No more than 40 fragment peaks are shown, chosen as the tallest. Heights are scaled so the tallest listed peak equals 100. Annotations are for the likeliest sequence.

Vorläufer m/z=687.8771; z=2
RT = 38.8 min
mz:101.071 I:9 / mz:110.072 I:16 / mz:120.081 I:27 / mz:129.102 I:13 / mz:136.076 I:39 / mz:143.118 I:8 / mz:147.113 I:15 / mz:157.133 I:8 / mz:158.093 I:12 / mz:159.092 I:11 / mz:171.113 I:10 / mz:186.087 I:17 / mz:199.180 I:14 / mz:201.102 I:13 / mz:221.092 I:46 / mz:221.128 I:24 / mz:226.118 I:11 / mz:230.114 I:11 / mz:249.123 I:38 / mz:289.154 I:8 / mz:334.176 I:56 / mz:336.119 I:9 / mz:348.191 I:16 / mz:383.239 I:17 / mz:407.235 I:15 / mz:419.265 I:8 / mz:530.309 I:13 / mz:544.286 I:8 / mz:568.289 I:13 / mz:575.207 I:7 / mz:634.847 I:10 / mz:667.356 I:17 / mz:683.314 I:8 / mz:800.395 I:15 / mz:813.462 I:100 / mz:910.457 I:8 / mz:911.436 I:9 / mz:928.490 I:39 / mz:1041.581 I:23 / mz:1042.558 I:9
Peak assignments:
110.072,imm. H
120.081,imm. F
129.102,y1-H2O
136.076,imm. Y
143.118,GL-CO internal
147.113,y1
171.113,GL internal
221.092,b2
334.176,b3
383.239,y3
407.235,y7++
530.309,y4
568.289,PSVFH internal
667.356,PSVFHV internal
813.462,y7
928.490,y8
1041.581,y9
Top hit: YGLLDPSVFHVK - very strong, 99%
PTMs: none | Molecular formula: C66H99N15O17 | Theoretical neutral mass: 1373.7343 Da | Intensity explained: 62% | From protein: Nucleolar complex protein 4 homolog (NOC4L, Q9BVI4) | Protein positions: 331-342 | Residues the ladder does not order: Y1-G2, P6-V8, H10-V11

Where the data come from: Origin (species): Homo sapiens. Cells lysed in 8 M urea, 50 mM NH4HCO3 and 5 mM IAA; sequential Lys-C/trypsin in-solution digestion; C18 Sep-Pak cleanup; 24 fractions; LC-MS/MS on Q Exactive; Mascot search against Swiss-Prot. Experimental condition: run type: fraction series; strain: Hep3B; material: cells; health: hepatocellular carcinoma; method: Q Exactive, data-dependent LC-MS/MS; fraction: fraction 15. Method used for fragmentation: HCD.